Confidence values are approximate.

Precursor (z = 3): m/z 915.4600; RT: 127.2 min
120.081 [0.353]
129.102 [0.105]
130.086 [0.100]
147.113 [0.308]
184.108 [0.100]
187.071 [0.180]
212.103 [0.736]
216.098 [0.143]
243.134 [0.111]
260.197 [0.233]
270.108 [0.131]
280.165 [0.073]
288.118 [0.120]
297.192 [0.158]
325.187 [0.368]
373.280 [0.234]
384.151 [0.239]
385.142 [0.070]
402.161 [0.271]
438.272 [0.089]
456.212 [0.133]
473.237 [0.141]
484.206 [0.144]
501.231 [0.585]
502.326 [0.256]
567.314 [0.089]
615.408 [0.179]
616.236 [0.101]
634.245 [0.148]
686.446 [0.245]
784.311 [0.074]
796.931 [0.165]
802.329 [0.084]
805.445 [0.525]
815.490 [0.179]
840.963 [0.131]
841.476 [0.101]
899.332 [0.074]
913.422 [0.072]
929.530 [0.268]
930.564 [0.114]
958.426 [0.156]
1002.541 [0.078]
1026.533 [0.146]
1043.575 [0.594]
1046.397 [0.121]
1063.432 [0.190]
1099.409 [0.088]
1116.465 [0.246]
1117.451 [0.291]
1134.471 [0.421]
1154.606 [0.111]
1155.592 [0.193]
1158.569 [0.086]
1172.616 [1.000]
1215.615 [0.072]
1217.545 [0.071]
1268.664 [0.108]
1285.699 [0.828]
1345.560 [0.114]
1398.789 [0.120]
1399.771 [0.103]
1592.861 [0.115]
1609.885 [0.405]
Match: DATNVGDEGGFAPNILENNEALELLK selected as M+1 (90%)
Mods: none | Molecular formula: C118H187N31O44 | Explained intensity: 86% | Bonds covered: 18 of 25 | Residues the ladder does not order: D1-A2, G6-F11, P13-N14
Annotation: imm F at 120.081, y1-H2O at 129.102, y1-NH3 at 130.086, y1 at 147.113, internal-PN-CO at 184.108, b2 at 187.071, internal-PN at 212.103, internal-TN at 216.098, internal-LE at 243.134, y2 at 260.197, b3-H2O at 270.108, b3 at 288.118, internal-PNI at 325.187, y3 at 373.280, b4-H2O at 384.151, b4 at 402.161, internal-PNIL at 438.272, a5 at 473.237, b5-NH3 at 484.206, b5 at 501.231, y4 at 502.326, internal-PNILE at 567.314, y5 at 615.408, y6 at 686.446, b8-H2O at 784.311, y14-NH3++ at 796.931, y14++ at 805.445, y7 at 815.490, y15++ at 840.963, b10-NH3 at 899.332, y8 at 929.530, y9 at 1043.575, b11-NH3 at 1046.397, b11 at 1063.432, b12-H2O at 1116.465, b12-NH3 at 1117.451, b12 at 1134.471, y10-H2O at 1154.606, y10-NH3 at 1155.592, y10 at 1172.616, y11-NH3 at 1268.664, y11 at 1285.699, b14 at 1345.560, y12 at 1398.789, y14-NH3 at 1592.861, y14 at 1609.885

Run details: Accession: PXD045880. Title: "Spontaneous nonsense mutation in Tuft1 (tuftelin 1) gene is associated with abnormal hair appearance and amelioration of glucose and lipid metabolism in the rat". Sample: Rattus norvegicus. The study asks how a spontaneous nonsense mutation in the Tuft1 gene, found in the BXH6 recombinant inbred rat strain, affects glucose and lipid metabolism. Liver proteomes of four wild-type and four Tuft1 mutant BXH6 rats were compared by label-free DDA proteomics. The digestion used trypsin. Acquired on Orbitrap Exploris 480 with HCD.